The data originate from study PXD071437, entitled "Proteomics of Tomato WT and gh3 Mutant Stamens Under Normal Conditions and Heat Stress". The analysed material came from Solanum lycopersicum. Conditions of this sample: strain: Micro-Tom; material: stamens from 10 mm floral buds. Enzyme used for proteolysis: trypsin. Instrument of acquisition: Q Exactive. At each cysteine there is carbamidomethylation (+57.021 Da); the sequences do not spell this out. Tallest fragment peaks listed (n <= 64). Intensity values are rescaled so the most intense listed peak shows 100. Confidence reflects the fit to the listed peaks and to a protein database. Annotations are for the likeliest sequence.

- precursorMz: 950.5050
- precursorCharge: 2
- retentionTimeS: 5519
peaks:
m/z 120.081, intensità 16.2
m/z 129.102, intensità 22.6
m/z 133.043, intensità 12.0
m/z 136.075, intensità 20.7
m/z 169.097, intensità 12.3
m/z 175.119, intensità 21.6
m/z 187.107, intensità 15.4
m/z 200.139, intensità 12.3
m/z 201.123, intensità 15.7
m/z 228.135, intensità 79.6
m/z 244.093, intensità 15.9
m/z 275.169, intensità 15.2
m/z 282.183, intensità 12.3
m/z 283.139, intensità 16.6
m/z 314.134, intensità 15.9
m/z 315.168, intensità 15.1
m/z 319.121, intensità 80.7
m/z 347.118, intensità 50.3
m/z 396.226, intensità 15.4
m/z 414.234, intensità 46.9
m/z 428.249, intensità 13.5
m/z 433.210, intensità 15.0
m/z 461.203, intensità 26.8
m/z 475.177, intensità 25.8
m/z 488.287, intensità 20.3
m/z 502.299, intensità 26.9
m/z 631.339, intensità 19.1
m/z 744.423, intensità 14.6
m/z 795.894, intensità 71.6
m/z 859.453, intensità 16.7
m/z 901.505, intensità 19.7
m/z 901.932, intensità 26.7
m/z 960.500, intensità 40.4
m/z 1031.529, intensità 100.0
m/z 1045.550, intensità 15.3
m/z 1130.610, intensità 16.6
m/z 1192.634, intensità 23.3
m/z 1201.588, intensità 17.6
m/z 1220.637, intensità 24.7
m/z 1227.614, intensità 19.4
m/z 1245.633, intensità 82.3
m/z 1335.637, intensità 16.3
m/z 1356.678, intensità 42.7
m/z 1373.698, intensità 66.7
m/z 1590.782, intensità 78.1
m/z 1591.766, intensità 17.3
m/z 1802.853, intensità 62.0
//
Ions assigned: y(2) at 275.169 | y(4) at 502.299 | y(5) at 631.339 | y(6) at 744.423 | y(7) at 859.453 | y(8) at 960.500 | y(9) at 1031.529 | y(10) at 1130.610 | y(11) at 1245.633 | y(12) at 1373.698 | b(2) at 187.107 | b(4) at 414.234 | y(1)-H2O at 129.102 | y(11)-H2O at 1227.614 | y(12)-NH3 at 1356.678 | b(2)-H2O at 169.097 | b(3)-H2O at 282.183 | b(4)-H2O at 396.226 | int SIN at 315.168 | int SINI at 428.249
Assignment: VSINIQDVATDIENIQK
Confidence: very high, 99%
Alternatives: none found
Theoretical neutral mass: 1898.9949 Da
Error: +0.3 ppm
Explained intensity: 43%
Protein match: Sorbitol related enzyme (LeSDH, Q3C2L6)
Protein positions: 224-240
Protein's organism: Solanum lycopersicum
Observed mass: 1898.995 Da